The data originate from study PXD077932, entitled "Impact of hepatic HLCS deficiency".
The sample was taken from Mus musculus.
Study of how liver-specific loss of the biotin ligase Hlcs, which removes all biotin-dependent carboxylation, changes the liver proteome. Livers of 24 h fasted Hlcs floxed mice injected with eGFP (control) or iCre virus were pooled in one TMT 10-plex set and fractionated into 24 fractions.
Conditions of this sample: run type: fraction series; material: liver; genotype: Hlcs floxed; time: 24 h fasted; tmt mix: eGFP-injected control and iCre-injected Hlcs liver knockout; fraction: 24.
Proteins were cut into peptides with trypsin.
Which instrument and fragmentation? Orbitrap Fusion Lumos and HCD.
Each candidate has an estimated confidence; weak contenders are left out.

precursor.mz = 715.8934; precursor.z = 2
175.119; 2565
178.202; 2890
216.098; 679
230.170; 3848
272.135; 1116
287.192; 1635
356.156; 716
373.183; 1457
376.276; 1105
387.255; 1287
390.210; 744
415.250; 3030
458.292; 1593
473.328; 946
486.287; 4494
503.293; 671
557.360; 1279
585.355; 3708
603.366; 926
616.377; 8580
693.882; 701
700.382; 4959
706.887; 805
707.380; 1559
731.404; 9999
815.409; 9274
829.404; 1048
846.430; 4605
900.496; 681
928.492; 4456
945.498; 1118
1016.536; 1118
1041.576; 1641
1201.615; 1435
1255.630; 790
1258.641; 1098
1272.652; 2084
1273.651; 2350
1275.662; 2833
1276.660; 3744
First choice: (tmt)-GQAVN(deam)DLITNR, high, 99%
Mods: a TMT 6/10/11-plex tag on the N-terminus and deamidation on N5
Elemental formula: C57[13C]4H104N17[15N]O21
Matched intensity: 78%
Cleavages seen: 9 of 10
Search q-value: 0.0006
Species: Mus musculus
Neutral mass: 1429.772 Da
Order not shown by the fragments: T9-N10
Explained peaks: y6 (731.404), b6 (815.409), y5 (616.377), b5 (700.382), y7 (846.430), b3 (486.287), b7 (928.492), cleaved tag (230.170), b4 (585.355), b2 (415.250), y1 (175.119), b8 (1041.576), b1 (287.192), a3 (458.292), parent-NH3++ (707.380), y3-NH3 (373.183), a2 (387.255), a4 (557.360), y8 (945.498), y9 (1016.536), y2-NH3 (272.135), y7-NH3 (829.404), parent-H2O++ (706.887), y3 (390.210), a7 (900.496), int(TN) (216.098), y4 (503.293)